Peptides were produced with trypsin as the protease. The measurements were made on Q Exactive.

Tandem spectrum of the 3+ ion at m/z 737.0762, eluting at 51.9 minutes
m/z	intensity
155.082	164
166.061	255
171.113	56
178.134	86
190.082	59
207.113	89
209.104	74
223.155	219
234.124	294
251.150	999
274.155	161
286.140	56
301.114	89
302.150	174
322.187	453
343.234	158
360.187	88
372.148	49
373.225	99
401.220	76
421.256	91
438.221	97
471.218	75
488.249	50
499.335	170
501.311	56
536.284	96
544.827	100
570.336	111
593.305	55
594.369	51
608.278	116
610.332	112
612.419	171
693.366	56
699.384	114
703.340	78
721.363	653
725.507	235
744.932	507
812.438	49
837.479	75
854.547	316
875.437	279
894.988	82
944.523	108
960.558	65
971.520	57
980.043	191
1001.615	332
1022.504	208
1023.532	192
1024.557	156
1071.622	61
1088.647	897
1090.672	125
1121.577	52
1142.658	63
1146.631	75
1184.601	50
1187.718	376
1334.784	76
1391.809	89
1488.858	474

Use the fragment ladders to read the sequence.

Given a precursor m/z of 737.0762 and a charge of 3+, the neutral mass equals 2208.207 Da.

y series, C-terminal residue first, counted from water plus a proton (19.018):
y ion 343.234: +324.216 = a gap (residues unknown)
y ion 499.335: +156.101 = R
y ion 612.419: +113.084 = L/I
y ion 725.507: +113.088 = L/I
y ion 854.547: +129.040 = E
y ion 1001.615: +147.068 = F
y ion 1088.647: +87.032 = S
y ion 1187.718: +99.071 = V
y ion 1334.784: +147.066 = F
y ion 1391.809: +57.025 = G
y ion 1488.858: +97.049 = P
Remaining mass between the last y ion and MH+: 720.36 = a gap (residues unknown)

b ions, from the N-terminus, starting at a proton (1.007):
b2 251.150: +250.143 = a gap, perhaps H + L/I
b3 322.187: +71.037 = A
b4 421.256: +99.069 = V
b5 536.284: +115.028 = D
b6 593.305: +57.021 = G
b7 721.363: +128.058 = Q
b9 875.437: +154.074 = a gap, perhaps G + P
b10 1022.504: +147.067 = F
b11 1121.577: +99.073 = V

These singly charged ions give only part of the sequence: [gap 250.143]AVDGQPGFVSFELLR[gap 324.216]. Leu and Ile weigh the same, so both are written L.

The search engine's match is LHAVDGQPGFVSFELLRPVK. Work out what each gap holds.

250.143 Da is LH, whose residues add up to 250.143.
324.216 Da is PVK, whose residues add up to 324.216.
The whole peptide comes to 2208.206 Da, against 2208.207 measured.

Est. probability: 99%
Fragment assignments: int(PG) = 155.082 | int(AV) = 171.113 | int(HA) = 209.104 | a2 = 223.155 | b2 = 251.150 | int(AVD) = 286.140 | int(DGQ) = 301.114 | int(PGF) = 302.150 | b3 = 322.187 | y3 = 343.234 | int(PGFV) = 401.220 | b4 = 421.256 | b9++ = 438.221 | int(PGFVS) = 488.249 | y4 = 499.335 | y8++ = 501.311 | b5 = 536.284 | y9++ = 544.827 | b6 = 593.305 | y5 = 612.419 | a7 = 693.366 | y19+++ = 699.384 | b7 = 721.363 | y6 = 725.507 | y13++ = 744.932 | y15++ = 837.479 | y7 = 854.547 | b9 = 875.437 | y16++ = 894.988 | y17++ = 944.523 | y18-NH3++ = 971.520 | y18++ = 980.043 | y8 = 1001.615 | b10 = 1022.504 | y9-NH3 = 1071.622 | y9 = 1088.647 | b11 = 1121.577 | y10 = 1187.718 | y11 = 1334.784 | y12 = 1391.809 | y13 = 1488.858